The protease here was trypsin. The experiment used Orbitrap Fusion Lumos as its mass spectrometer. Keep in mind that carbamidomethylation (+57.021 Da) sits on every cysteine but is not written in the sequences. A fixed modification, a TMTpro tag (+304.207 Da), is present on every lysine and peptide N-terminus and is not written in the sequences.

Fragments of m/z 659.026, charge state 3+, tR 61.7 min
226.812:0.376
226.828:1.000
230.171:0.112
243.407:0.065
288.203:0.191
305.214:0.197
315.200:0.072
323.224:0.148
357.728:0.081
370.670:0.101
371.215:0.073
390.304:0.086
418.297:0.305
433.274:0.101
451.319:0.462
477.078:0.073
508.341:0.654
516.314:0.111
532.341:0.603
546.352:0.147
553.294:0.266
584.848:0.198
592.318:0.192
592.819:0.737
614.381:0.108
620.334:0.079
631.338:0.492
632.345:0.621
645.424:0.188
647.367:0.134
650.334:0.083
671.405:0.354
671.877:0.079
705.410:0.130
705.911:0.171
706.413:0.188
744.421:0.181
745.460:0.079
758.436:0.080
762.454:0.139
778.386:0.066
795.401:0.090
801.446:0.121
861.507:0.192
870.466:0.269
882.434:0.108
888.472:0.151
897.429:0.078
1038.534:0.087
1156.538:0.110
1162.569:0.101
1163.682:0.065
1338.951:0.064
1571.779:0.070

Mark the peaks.
451.319	y1 +K
508.341	y2 +G
671.405	y3 +Y
758.436	y4 +S
418.297	b1 +L
532.341	b2 +N
744.421	b4 +PD
801.446	b5 +G
888.472	b6 +S
870.466	b6-H2O
390.304	a1
305.214	cleaved tag

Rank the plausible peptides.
{"LNPDGSLDTSYGK": "confident"}

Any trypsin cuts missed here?
No missed sites.

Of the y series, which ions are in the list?
y1, y2, y3 and y4.

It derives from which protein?
Uncharacterized protein (Bd2346, Q6MKP2), residues 105 to 117.